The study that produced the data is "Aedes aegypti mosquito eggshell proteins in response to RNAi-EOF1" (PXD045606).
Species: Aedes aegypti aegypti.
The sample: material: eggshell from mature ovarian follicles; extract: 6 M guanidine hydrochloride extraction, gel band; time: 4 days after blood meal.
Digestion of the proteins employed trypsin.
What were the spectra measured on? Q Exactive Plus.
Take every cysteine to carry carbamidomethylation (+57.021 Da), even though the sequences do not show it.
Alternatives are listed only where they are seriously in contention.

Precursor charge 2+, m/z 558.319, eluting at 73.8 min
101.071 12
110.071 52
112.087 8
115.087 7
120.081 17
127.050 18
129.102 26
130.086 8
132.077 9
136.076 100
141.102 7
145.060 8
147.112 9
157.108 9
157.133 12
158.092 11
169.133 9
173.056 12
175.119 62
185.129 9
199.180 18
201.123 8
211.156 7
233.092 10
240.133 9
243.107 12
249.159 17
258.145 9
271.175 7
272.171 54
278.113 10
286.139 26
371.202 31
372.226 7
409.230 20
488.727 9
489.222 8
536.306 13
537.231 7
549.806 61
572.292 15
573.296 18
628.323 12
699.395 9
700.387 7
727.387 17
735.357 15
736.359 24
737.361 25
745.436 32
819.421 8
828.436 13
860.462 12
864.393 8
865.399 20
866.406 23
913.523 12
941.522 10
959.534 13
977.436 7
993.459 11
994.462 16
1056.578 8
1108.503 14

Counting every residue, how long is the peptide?
Number of residues: 9.

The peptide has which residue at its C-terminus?
R (arginine).

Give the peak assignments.
y(1) = 175.119, y(6) = 745.436, y(7) = 860.462, y(8) = 959.534, b(3) = 371.202, b(5) = 628.323, b(6) = 727.387, b(7) = 828.436, b(8) = 941.522, y(1)-18 = 157.108, y(1)-17 = 158.092, y(2)-17 = 271.175, y(3)-17 = 372.226, a(6) = 699.395, a(8) = 913.523, prec-17(2+) = 549.806, internal VDA = 286.139, imm R-17 = 112.087

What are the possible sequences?
RVDAWVTLR
Match confidence: 0.99

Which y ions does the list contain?
y1, y6, y7 and y8.

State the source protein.
Vitellogenin-A1 (VGA1, Q16927), residues 688 to 696; number of other genes with the same peptide: 1.

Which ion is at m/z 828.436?
That's b(7) at m/z 828.436, in other words the first 7 residues (RVDAWVT), charge 1+.

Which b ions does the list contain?
b3, b5, b6, b7 and b8.